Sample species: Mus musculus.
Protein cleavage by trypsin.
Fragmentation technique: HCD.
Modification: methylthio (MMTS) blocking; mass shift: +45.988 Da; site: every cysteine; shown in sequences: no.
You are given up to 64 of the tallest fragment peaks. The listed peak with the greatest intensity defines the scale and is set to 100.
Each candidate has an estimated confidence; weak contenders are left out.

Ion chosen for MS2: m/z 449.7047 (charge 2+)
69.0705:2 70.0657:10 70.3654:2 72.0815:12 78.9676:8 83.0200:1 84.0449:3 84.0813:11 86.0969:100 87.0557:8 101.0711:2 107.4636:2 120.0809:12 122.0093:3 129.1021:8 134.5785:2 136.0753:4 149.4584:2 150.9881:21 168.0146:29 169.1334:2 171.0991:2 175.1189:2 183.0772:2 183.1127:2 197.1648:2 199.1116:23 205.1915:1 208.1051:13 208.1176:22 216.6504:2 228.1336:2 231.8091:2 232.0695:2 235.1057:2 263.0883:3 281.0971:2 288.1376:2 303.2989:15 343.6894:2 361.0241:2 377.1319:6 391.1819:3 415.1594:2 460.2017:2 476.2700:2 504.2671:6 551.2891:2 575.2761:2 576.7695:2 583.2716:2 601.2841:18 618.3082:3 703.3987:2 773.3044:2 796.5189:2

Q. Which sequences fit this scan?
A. KLCLNIC, 0.90

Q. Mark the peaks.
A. K-NH3 immonium 84.0813; L/I immonium 86.0969; N immonium 87.0557; y1 168.0146; y2-H2O 263.0883; y2 281.0971; y3-H2O 377.1319; b3 391.1819; a4 476.2700; b4 504.2671; b5-NH3 601.2841; b5 618.3082